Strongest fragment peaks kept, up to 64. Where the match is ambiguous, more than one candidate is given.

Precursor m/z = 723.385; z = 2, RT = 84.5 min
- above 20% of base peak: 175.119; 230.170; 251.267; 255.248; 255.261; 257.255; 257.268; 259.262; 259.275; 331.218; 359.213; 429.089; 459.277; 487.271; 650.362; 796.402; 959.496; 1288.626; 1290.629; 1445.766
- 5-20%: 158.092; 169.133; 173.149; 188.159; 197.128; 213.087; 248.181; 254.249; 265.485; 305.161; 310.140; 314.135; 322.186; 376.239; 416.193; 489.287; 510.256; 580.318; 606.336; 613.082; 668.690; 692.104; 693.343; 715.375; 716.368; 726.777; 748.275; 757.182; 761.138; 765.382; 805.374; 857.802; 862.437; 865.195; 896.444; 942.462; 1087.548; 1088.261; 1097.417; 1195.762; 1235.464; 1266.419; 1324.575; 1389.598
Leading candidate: [TMT6plex]-EQPPDTVQFR, probability 99%
PTMs: a TMT 6/10/11-plex tag on the N-terminus | Monoisotopic mass: 1444.7513 Da | Matched intensity: 45% | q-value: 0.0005 | Protein match: Large ribosomal subunit protein uL23m (A0A3Q2DNE7) | Taxon: Cyprinodon variegatus | Precursor neutral mass: 1444.755 Da | Order not fixed by the main ion series: T6-Q8
Fragment matches:
mz,ion
158.092,y1-NH3
175.119,y1
230.170,tag ion
305.161,y2-NH3
310.140,int PPD
314.135,int PDT
322.186,y2
331.218,a1
359.213,b1
459.277,a2
487.271,b2
510.256,int PPDTV
650.362,y5
765.382,y6
796.402,b5
862.437,y7
942.462,y8-NH3
959.496,y8
1087.548,y9
1445.766,precursor

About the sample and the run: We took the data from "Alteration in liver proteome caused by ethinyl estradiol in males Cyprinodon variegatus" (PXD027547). In terms of species, the sample is from Cyprinodon variegatus. Sample details: run type: fraction series; material: liver; sex: male; TMT mix: 5 ethinyl estradiol 100 ng/L pools and 5 solvent control (DMSO) pools; time: 7 days exposure. Protease used: trypsin. Run on LTQ Orbitrap Elite.